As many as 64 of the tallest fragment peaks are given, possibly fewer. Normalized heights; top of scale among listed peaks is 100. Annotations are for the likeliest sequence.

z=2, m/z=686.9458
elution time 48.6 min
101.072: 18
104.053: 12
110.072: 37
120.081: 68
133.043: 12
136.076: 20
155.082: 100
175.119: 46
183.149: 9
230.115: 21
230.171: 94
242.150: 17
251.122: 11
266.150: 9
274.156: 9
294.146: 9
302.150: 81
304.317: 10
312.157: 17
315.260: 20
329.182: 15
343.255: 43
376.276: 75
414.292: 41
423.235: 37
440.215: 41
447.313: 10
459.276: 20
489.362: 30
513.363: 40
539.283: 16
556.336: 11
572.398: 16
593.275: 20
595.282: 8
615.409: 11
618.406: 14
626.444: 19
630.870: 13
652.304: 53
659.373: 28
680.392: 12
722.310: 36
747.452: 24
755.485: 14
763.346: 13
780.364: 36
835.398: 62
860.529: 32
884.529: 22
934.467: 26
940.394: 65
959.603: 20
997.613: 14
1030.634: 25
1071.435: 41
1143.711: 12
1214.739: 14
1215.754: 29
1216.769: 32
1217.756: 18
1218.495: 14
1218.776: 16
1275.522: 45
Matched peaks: y1 +K[+229.1629] (376.276) | y2 +I (489.362) | y3 +E (618.406) | y4 +E (747.452) | y5 +L (860.529) | y6 +V (959.603) | y7 +A (1030.634) | b1 +[+229.1629]-L (343.255) | b2 +A (414.292) | b3 +V (513.363) | b4 +L (626.444) | b5 +E (755.485) | b6 +E (884.529) | b7 +I (997.613) | a1 (315.260) | whole tag (230.171)
Suggested sequence: [+229.1629]-LAVLEEIK[+229.1629], probability 99%
PTMs: a TMT 6/10/11-plex tag on the N-terminus and a TMT 6/10/11-plex tag on K8 | Formula: C58[13C]8H115N11[15N]2O17 | Monoisotopic mass: 1371.8743 Da | Explained intensity: 29% | Cleavages seen: 7 of 7 | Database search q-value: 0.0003 | Protein: POP1 homolog, ribonuclease P/MRP subunit (Pop1, D4AE75) | Position in protein: 336-343 | Measured neutral mass: 1371.877 Da | Stretches of unproven order: none

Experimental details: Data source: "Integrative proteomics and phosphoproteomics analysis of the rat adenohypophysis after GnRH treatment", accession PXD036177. Organism of origin: Rattus norvegicus. Sample details: material: adenohypophysis; multiplexed conditions: negative control and GnRH (gonadorelin) treated. The digesting enzyme was trypsin. Mass spectrometer: Q Exactive HF. Fragmentation method: HCD.